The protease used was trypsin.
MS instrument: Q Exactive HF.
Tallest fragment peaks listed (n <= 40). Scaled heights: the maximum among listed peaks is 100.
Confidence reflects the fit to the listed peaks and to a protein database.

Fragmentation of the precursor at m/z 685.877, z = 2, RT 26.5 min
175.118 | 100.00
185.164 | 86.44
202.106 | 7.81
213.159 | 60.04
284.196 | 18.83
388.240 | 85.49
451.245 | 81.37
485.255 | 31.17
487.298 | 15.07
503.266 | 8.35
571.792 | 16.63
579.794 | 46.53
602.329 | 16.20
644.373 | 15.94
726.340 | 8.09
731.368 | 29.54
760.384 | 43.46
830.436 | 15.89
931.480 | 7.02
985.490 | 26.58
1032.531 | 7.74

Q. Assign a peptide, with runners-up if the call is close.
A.
* LVAADAVEVDGRR (confident, 99%)

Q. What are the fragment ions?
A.
ion	m/z
y1 +R	175.118
y3 +GR	388.240
y4 +D	503.266
y5 +V	602.329
y8++ +AVE	451.245
y11++ +AAD	579.794
b2 +LV	213.159
b3 +A	284.196
y4-H2O	485.255
a2	185.164